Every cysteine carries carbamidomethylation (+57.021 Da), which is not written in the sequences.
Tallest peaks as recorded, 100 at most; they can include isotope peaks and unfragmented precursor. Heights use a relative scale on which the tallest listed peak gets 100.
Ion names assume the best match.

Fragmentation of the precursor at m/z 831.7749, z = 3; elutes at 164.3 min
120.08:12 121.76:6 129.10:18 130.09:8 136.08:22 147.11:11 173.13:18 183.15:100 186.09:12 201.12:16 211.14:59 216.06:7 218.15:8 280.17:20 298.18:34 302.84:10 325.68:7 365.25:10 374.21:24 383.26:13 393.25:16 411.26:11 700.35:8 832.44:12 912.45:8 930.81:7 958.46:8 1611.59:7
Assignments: 129.10 y1-H2O, 130.09 y1-NH3, 136.08 Imm-Y, 147.11 y1, 183.15 a2, 201.12 y2-NH3, 211.14 b2, 218.15 y2, 280.17 b3-H2O, 298.18 b3, 374.21 internal PIY, 383.26 a4, 393.25 b4-H2O, 411.26 b4, 912.45 y8
Shortlist: {"PISIVPIYIGYEHVMEVATYAK": "very likely"}
Molecular formula: C118H181N25O32S
Mass error: +0.1 ppm
Share of listed intensity explained: 75%
Cleavages seen: 6 of 21
Species: Proteus mirabilis
Observed mass: 2492.303 Da

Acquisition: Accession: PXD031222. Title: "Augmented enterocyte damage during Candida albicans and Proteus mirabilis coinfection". The study's record names Candida albicans and Proteus mirabilis HI4320. Sample details: strain: HI4320; medium: KBM cell culture medium; treatment: none (unconditioned medium); time: 5 h. Cleaved with trypsin. For these measurements the instrument was Q Exactive HF.